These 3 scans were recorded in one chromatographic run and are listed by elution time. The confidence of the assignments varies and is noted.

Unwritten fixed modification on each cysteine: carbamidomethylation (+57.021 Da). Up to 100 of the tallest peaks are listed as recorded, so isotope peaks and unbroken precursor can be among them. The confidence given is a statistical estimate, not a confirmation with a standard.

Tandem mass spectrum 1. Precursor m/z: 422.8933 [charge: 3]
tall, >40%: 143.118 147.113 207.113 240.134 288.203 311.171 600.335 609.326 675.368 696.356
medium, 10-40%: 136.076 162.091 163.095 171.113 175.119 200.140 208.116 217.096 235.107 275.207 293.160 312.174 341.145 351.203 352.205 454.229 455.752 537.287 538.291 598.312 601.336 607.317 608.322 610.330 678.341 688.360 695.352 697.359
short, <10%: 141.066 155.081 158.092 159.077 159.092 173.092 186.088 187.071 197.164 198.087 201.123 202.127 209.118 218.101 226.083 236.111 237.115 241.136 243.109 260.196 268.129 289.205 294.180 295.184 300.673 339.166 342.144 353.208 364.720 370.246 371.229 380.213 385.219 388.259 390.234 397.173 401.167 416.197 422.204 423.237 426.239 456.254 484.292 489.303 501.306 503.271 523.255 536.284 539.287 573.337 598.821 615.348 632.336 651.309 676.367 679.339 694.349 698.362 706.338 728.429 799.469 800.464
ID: not identified

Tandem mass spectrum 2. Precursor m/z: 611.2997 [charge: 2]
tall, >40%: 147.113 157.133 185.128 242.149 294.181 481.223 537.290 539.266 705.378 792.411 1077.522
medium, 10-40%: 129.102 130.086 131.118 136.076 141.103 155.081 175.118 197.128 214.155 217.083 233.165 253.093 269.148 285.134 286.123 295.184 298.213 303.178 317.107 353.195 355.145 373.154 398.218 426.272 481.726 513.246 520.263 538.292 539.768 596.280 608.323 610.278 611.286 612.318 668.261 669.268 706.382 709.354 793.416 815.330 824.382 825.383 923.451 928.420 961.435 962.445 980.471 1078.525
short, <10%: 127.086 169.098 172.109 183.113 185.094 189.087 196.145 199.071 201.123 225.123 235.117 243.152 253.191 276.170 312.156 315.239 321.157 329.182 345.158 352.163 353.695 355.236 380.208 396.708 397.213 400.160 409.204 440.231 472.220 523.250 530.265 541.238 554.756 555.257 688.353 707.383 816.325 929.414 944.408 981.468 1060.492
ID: LFHDVSNDFK [0.99]
Calculated mass: 1220.5826 Da
Precursor error: +1.8 ppm
Share of listed intensity explained: 27%
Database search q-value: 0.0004
Peaks accounted for: 147.113 is y(1), 294.181 is y(2), 409.204 is y(3), 523.250 is y(4), 709.354 is y(6), 824.382 is y(7), 961.435 is y(8), 481.223 is y(8) 2+, 554.756 is y(9) 2+, 398.218 is b(3), 513.246 is b(4), 928.420 is b(8), 129.102 is y(1)-H2O, 130.086 is y(1)-NH3, 276.170 is y(2)-H2O, 944.408 is y(8)-NH3, 472.220 is y(8)-H2O 2+, 380.208 is b(3)-H2O, 233.165 is a(2), 317.107 is internal SND, 352.163 is internal HDV, 400.160 is internal FHD, 295.184 is y(2) isotope, 481.726 is y(8) 2+ isotope, 555.257 is y(9) 2+ isotope, 825.383 is y(7) isotope, 962.445 is y(8) isotope

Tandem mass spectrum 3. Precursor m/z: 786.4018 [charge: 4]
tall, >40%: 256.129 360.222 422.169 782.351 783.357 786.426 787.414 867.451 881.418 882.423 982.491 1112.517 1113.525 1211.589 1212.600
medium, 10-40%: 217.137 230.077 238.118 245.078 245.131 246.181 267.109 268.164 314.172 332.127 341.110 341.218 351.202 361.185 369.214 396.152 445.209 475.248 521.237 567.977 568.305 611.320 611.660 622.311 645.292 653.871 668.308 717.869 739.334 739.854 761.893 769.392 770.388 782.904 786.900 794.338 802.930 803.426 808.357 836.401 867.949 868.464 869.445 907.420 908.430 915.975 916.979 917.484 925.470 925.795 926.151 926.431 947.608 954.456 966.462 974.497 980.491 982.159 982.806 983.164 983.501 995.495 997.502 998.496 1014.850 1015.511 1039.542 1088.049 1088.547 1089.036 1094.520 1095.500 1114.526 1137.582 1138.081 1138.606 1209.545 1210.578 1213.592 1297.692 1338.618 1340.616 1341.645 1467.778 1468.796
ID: TPGITVRPIIMLDEEHEVN(deam)EVFFDNVK [0.80]; else none of these [0.20]
Peaks accounted for: 246.181 is y(2), 360.222 is y(3), 475.248 is y(4), 622.311 is y(5), 769.392 is y(6), 997.502 is y(8), 1112.517 is y(9), 1211.589 is y(10), 1340.616 is y(11), 739.334 is y(12) 2+, 925.470 is y(23) 3+, 982.159 is y(25) 3+, 256.129 is b(3), 369.214 is b(4), 966.462 is b(25) 3+, 980.491 is y(8)-NH3, 1094.520 is y(9)-H2O, 1095.500 is y(9)-NH3, 238.118 is b(3)-H2O, 351.202 is b(4)-H2O, 341.218 is a(4), 268.164 is internal PGI, 396.152 is internal EEH, 770.388 is y(6) isotope, 982.491 is y(25) 3+ isotope, 1113.525 is y(9) isotope, 1114.526 is y(9) 2nd isotope, 1212.600 is y(10) isotope

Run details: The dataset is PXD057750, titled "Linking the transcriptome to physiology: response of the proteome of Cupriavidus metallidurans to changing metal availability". Material from Cupriavidus metallidurans CH34 was analysed. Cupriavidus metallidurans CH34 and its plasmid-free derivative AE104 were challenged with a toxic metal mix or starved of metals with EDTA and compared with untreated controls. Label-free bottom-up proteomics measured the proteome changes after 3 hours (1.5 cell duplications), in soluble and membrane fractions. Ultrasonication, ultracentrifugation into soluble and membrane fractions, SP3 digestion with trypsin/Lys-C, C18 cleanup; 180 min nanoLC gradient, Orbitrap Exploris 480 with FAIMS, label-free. Conditions of this sample: medium: Tris-buffered mineral salt medium with sodium gluconate. Enzyme: trypsin. MS/MS on Orbitrap Exploris 480, fragmentation by HCD.